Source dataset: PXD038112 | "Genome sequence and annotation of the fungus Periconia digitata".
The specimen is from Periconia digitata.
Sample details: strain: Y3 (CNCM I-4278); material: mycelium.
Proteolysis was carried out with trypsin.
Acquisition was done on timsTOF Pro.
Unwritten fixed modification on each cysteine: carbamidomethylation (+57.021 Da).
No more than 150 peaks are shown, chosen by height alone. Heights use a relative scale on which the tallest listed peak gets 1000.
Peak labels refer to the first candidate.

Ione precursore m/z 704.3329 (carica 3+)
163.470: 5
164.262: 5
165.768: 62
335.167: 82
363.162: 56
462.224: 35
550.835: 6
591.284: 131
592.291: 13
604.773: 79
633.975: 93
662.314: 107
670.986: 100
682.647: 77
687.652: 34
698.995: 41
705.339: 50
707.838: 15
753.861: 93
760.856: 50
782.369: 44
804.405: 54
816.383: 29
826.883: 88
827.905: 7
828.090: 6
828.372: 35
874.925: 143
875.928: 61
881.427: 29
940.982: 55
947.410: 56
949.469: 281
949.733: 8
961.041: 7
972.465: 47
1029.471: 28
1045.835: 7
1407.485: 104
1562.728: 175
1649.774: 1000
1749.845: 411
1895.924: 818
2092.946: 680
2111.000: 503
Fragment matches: y5 at 591.284, y7 at 804.405, y14 at 1562.728, y15 at 1649.774, y16^2+ at 874.925, y17 at 1895.924, b3 at 363.162, b4 at 462.224, b11^2+ at 604.773, b14^2+ at 760.856, y15-H2O^2+ at 816.383, b9-H2O at 947.410, a3 at 335.167, p at 2111.000, y5 isotope at 592.291
Best match: SQFVSGTEEDKVNVCVGQK (0.90)
Calculated monoisotopic mass: 2110.0001 Da
Explained intensity: 55%
Organism: Periconia digitata
Measured neutral mass: 2109.977 Da